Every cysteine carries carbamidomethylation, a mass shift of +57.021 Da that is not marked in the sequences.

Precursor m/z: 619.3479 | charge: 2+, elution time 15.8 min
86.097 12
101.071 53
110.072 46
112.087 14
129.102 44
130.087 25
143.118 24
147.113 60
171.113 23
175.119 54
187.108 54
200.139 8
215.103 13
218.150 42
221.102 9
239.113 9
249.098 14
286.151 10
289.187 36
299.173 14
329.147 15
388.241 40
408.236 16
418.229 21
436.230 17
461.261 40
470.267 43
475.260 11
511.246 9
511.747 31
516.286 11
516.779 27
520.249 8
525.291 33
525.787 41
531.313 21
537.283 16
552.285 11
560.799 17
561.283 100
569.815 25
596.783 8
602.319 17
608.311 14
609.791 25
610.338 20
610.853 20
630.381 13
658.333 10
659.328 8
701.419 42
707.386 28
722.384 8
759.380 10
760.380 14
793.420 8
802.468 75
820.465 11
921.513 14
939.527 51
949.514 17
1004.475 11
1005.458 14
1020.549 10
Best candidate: VAQHTAVIEAAK
Certainty: 99%
Molecular formula: C54H92N16O17 | Theoretical neutral mass: 1236.6826 Da | Share of listed intensity explained: 64% | Bond coverage: 11 of 11 | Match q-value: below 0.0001 | Source protein: Oxidoreductase (FRAAL6795, Q0RAX2) | Position in protein: 84-95 | Observed mass: 1236.681 Da | Order not fixed by the main ion series: none
Matched peaks:
Imm-L/I	86.10
Imm-Q	101.07
Imm-H	110.07
y1-H2O+	129.10
y1-NH3+	130.09
a2+	143.12
y1+	147.11
b2+	171.11
y2-H2O+	200.14
y2+	218.15
internal HT-H2O	221.10
internal HT	239.11
y3+	289.19
b3+	299.17
a4+	408.24
y4+	418.23
b4+	436.23
y9-H2O++	461.26
y9++	470.27
b9++	475.26
b5-NH3+	520.25
y10-H2O++	525.29
y10-NH3++	525.79
y5+	531.31
b5+	537.28
y11++	569.82
b6+	608.31
precursor-H2O++	610.34
y6+	630.38
y7+	701.42
b7+	707.39
y8+	802.47
b8+	820.47
y9-H2O+	921.51
y9+	939.53
b9+	949.51
b10+	1020.55

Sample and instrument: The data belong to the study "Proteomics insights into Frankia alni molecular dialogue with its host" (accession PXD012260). Species sampled: Frankia alni ACN14a. The sample: strain: ACN14a. Digestion: trypsin. Data acquired on Q Exactive.